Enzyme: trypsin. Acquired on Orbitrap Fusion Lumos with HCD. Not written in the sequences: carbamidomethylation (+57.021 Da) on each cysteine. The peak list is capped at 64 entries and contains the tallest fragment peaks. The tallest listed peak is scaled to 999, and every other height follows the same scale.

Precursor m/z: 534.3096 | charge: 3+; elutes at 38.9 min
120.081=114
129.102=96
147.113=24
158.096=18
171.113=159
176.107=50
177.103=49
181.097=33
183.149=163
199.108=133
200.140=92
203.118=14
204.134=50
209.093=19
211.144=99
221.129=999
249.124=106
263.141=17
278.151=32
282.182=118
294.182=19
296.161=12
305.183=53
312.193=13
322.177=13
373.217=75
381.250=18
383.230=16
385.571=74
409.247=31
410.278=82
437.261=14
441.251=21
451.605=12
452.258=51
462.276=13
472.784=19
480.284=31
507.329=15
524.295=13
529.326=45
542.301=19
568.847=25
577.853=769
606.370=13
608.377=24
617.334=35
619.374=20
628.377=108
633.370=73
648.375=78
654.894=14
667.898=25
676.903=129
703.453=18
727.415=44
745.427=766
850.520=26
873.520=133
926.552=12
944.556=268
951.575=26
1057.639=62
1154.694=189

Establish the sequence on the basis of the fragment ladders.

Precursor at m/z 534.3096 and 3+, hence neutral mass 1599.907 Da.

y ladder (C-terminus first), start = water + proton (19.018):
y1 147.113: +128.095 = K
y2 204.134: +57.021 = G
y3 305.183: +101.049 = T
y4 452.258: +147.075 = F
y6 648.375: +196.117 = perhaps P + V (order unknown)
y7 745.427: +97.052 = P
y8 873.520: +128.093 = K
y9 944.556: +71.036 = A
y10 1057.639: +113.083 = L/I
y11 1154.694: +97.055 = P
Difference between MH+ and the last y ion: 446.22 = residues not identified by this step

So far the sequence reads <gap 446.22>PLAKP<gap 196.117>FTGK, with masses in place of the unread parts. L is written for L/I.

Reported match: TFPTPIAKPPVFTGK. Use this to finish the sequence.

- TFPT: calculated 446.217, observed 446.22
- PV: calculated 196.121, observed 196.117
Whole peptide: calculated 1599.902 Da, measured 1599.907.

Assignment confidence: 99%
Marked peaks: {"imm. F": 120.08, "y1-H2O": 129.10, "y1": 147.11, "internal PT-CO": 171.11, "internal PT-H2O": 181.10, "internal PI-CO": 183.15, "internal PT": 199.11, "internal AK": 200.14, "y2": 204.13, "internal PI": 211.14, "a2": 221.13, "b2": 249.12, "internal PTP-H2O": 278.15, "internal PIA": 282.18, "internal PPV": 294.18, "internal PTP": 296.16, "y3": 305.18, "internal TPI": 312.19, "y7++": 373.22, "internal TPIA": 383.23, "internal PTPI": 409.25, "internal PIAK": 410.28, "y8++": 437.26, "internal PPVF": 441.25, "y13+++": 451.61, "y4": 452.26, "y9++": 472.78, "internal PTPIA": 480.28, "internal PIAKP": 507.33, "y10++": 529.33, "internal PPVFT": 542.30, "y11-H2O++": 568.85, "y11++": 577.85, "internal PTPIAK": 608.38, "y12-H2O++": 619.37, "y12++": 628.38, "y6": 648.38, "y13-H2O++": 667.90, "y13++": 676.90, "y7-H2O": 727.42, "y7": 745.43, "y8": 873.52, "y9-H2O": 926.55, "y9": 944.56, "y10": 1057.64, "y11": 1154.69}